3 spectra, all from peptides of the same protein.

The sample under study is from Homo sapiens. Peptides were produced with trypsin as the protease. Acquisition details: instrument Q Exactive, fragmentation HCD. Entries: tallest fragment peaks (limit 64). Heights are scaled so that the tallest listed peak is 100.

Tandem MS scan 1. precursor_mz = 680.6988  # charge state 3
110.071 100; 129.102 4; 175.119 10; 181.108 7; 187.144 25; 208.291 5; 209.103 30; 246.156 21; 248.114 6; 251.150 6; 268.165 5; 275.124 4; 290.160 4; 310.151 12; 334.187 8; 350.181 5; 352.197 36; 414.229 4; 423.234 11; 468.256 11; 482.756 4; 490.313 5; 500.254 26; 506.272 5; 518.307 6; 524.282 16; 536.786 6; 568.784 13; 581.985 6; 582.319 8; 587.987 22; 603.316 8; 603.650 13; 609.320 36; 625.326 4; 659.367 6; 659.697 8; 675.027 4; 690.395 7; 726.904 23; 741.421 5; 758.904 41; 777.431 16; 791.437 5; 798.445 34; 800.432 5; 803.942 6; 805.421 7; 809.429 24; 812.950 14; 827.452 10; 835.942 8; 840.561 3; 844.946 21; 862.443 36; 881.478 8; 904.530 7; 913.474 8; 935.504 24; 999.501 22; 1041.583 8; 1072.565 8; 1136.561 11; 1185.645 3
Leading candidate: TLHATPGILHHGGILM(+15.99)EAR [secure, 99%]
Matched peaks: imm(H) = 110.071; y_1 = 175.119; internal HA-CO = 181.108; a_2 = 187.144; internal HA = 209.103; y_2 = 246.156; internal LH = 251.150; internal PGI = 268.165; internal HH = 275.124; internal HAT = 310.151; b_3-H2O = 334.187; b_3 = 352.197; b_4 = 423.234; y_9-CH4SO++ = 468.256; y_9++ = 500.254; b_5-H2O = 506.272; internal PGILH = 518.307; b_5 = 524.282; y_10-CH4SO++ = 536.786; y_10++ = 568.784; y_17+++ = 609.320; y_11++ = 625.326; p-CH4SO+++ = 659.367; p-CH4SO+++ isotope = 659.697; p-NH3+++ = 675.027; y_14-CH4SO++ = 726.904; y_7-CH4SO = 741.421; y_14++ = 758.904; y_15-CH4SO++ = 777.431; b_8 = 791.437; y_8-CH4SO = 798.445; y_7 = 805.421; y_15++ = 809.429; y_16-CH4SO++ = 812.950; y_16-H2O++ = 835.942; y_16++ = 844.946; y_8 = 862.443; y_17-CH4SO++ = 881.478; b_9 = 904.530; y_17++ = 913.474; y_9-CH4SO = 935.504; y_9 = 999.501; b_10 = 1041.583; y_10-CH4SO = 1072.565; y_10 = 1136.561; y_11-CH4SO = 1185.645

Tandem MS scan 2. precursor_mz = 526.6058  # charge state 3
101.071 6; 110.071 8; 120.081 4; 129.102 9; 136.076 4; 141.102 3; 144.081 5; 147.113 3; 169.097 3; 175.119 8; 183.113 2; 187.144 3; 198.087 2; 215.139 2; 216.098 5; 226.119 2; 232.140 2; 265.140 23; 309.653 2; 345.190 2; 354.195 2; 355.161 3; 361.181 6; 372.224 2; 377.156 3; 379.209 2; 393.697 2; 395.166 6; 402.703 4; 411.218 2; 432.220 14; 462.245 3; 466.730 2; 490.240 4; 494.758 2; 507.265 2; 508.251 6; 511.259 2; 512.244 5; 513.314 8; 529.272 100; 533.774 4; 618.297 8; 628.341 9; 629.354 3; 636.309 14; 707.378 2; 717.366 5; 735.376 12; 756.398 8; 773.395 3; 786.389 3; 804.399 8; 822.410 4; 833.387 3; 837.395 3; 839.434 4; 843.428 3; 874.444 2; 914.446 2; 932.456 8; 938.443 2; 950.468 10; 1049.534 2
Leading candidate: EQHLQVSQVPAGER [secure, 99%]
Matched peaks: imm(Q) = 101.071; imm(H) = 110.071; internal PA-CO = 141.102; internal PA = 169.097; y_1 = 175.119; b_3++ = 198.087; internal SQ = 216.098; internal PAG = 226.119; y_5++ = 265.140; b_5-H2O++ = 309.653; internal PAGE = 355.161; y_3 = 361.181; b_3-H2O = 377.156; internal QHL = 379.209; b_3 = 395.166; b_7-H2O++ = 402.703; y_4 = 432.220; b_8-H2O++ = 466.730; b_4-H2O = 490.240; internal QHLQ = 507.265; b_4 = 508.251; y_5-H2O = 511.259; y_5-NH3 = 512.244; y_5 = 529.272; b_5-H2O = 618.297; y_6 = 628.341; b_5 = 636.309; a_6 = 707.378; b_6-H2O = 717.366; b_6 = 735.376; y_7 = 756.398; b_7-H2O = 804.399; b_7 = 822.410; y_8 = 843.428; b_8-H2O = 932.456; b_8 = 950.468; b_9 = 1049.534

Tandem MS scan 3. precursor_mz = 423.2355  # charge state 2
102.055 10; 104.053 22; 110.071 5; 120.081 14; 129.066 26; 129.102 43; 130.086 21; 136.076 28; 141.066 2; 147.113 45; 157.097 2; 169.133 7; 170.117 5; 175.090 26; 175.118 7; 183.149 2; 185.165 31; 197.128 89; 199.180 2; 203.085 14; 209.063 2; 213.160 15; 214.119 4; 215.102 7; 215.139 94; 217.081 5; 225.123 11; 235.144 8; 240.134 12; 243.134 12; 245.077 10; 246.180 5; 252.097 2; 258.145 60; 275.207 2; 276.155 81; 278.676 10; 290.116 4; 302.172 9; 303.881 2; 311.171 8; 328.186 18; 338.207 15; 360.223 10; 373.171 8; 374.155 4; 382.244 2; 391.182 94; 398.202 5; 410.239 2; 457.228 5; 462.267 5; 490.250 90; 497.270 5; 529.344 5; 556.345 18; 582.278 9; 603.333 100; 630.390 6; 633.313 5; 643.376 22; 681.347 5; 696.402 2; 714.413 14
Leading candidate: EILVDEK [secure, 98%]
Matched peaks: a_1 = 102.055; y_1-H2O = 129.102; y_1-NH3 = 130.086; y_1 = 147.113; internal LV-CO = 185.165; internal LV = 213.160; internal VD = 215.102; a_2 = 215.139; internal DE-CO = 217.081; b_2-H2O = 225.123; b_2 = 243.134; internal DE = 245.077; y_2-H2O = 258.145; y_2 = 276.155; y_5++ = 302.172; internal LVD = 328.186; b_3-H2O = 338.207; y_3-H2O = 373.171; y_3-NH3 = 374.155; y_3 = 391.182; internal LVDE = 457.228; y_4 = 490.250; y_5 = 603.333; b_6-H2O = 681.347

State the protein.
Xin actin-binding repeat-containing protein 1 (XIRP1, Q702N8).